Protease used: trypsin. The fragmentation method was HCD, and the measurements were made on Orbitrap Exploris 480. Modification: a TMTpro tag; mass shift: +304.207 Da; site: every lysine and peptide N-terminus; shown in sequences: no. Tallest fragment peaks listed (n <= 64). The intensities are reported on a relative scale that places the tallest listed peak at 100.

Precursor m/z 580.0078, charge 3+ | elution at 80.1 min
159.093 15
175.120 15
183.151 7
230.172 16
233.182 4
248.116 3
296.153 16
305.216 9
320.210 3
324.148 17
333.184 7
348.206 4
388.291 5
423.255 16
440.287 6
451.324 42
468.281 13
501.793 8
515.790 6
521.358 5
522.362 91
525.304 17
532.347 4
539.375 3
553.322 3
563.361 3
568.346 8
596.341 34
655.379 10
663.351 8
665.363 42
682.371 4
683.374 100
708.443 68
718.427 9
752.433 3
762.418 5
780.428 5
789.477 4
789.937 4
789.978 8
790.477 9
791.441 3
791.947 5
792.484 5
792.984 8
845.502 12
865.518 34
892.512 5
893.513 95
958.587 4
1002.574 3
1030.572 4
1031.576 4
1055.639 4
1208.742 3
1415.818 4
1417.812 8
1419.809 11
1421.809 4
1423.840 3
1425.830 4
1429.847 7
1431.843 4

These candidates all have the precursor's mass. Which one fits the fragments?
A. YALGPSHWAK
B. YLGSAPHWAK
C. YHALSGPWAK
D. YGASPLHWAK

D, sequence YGASPLHWAK.

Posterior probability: 99%
Assigned peaks: {"683.374": "b4", "893.513": "b6", "522.362": "y2", "708.443": "y3", "665.363": "b4-H2O", "451.324": "y1", "865.518": "a6", "596.341": "b3", "525.304": "b2", "324.148": "int. HW", "423.255": "y4++", "296.153": "int. HW-CO", "159.093": "W immonium", "468.281": "b1", "845.502": "y4", "655.379": "a4", "305.216": "intact tag", "568.346": "a3", "515.790": "b7++", "440.287": "a1", "762.418": "b5-H2O", "780.428": "b5", "1031.576": "b7 M+1", "348.206": "int. PLH", "1055.639": "y6", "1030.572": "b7", "958.587": "y5", "1002.574": "a7", "752.433": "a5"}